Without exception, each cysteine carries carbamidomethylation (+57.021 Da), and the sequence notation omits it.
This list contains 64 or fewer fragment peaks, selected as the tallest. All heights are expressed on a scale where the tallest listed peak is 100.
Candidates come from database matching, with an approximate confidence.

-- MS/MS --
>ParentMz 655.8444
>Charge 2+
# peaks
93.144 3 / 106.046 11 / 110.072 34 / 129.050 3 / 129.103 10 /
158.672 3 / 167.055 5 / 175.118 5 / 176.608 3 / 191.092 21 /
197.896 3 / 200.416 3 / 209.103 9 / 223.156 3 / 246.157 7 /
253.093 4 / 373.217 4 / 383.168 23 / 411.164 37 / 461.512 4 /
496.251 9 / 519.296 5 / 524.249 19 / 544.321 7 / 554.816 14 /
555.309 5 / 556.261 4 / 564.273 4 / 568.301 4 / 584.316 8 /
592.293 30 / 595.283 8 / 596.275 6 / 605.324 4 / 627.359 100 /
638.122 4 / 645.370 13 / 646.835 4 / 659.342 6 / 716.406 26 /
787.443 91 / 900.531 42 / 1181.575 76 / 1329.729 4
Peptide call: SDAHLAATGSRPK (high, 99%)
Modified residues: none
Theoretical neutral mass: 1309.6739 Da
Precursor error: +0.3 ppm
Taxon: Streptomyces rimosus
Neutral mass: 1309.674 Da
Residues the ladder does not order: S1-D2, G9-K13
Peaks accounted for:
544.321 → y5
645.370 → y6
716.406 → y7
787.443 → y8
900.531 → y9
519.296 → y10 2+
554.816 → y11 2+
411.164 → b4
524.249 → b5
595.283 → b6
129.103 → y1-H2O
627.359 → y6-H2O
383.168 → a4
496.251 → a5
646.835 → prec-H2O 2+
209.103 → internal-AH
110.072 → Imm-H

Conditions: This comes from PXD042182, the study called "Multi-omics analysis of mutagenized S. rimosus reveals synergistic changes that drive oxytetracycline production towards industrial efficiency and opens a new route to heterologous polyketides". This one is from Streptomyces rimosus subsp. rimosus. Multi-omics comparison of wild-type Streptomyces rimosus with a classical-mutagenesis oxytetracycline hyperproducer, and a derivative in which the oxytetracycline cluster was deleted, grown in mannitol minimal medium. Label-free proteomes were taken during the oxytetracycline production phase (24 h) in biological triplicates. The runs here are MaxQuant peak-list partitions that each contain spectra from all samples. Recorded for this sample: material: cells. Peptides were produced with trypsin as the protease. Measurements were performed with Q Exactive HF as the instrument. The peak lists were processed by MaxQuant, which moves fragments of known charge to their 1+ m/z.